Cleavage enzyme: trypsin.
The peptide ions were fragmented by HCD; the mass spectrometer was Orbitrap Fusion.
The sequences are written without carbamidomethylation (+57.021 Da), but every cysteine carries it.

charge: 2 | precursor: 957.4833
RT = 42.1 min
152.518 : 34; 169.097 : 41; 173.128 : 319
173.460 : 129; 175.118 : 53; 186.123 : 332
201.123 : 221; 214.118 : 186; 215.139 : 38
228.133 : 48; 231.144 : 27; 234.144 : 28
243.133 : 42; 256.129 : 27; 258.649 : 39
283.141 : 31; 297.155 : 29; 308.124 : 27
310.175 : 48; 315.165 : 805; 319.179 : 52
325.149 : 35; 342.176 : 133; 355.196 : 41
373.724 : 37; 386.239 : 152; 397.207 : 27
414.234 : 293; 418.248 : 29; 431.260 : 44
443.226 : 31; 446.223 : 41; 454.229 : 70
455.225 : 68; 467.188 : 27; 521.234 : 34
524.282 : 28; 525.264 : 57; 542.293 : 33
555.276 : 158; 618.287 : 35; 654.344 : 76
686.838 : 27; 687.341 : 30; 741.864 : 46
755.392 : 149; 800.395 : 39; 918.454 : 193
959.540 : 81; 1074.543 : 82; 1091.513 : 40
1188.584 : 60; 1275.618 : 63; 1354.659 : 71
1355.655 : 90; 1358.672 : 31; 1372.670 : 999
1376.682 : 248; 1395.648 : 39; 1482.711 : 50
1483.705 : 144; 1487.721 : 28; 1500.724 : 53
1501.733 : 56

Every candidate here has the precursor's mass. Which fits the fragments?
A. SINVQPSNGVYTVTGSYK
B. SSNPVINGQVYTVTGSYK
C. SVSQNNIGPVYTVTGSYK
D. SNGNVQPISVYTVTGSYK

A.

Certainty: 99%
Fragment ions: 1372.670 [y13], 315.165 [b3], 186.123 [int(NV-CO)], 173.128 [a2], 414.234 [b4], 201.123 [b2], 918.454 [y8], 214.118 [int(NV)], 555.276 [y5], 386.239 [a4], 755.392 [y7], 1483.705 [y14-NH3], 342.176 [int(NVQ)], 1355.655 [y13-NH3], 1074.543 [y10], 654.344 [y6], 1354.659 [y13-H2O], 454.229 [y4], 455.225 [int(PSNGV)], 1275.618 [y12], 1188.584 [y11], 525.264 [b5-NH3], 1501.733 [y14 isotope], 1500.724 [y14], 1482.711 [y14-H2O], 228.133 [int(IN)], 310.175 [y2], 741.864 [y14-H2O++], 800.395 [y15++], 618.287 [int(PSNGVY)], 542.293 [b5], 687.341 [y13++ isotope], 297.155 [b3-H2O], 524.282 [b5-H2O], 308.124 [int(GSY)], 686.838 [y13++], 397.207 [y3]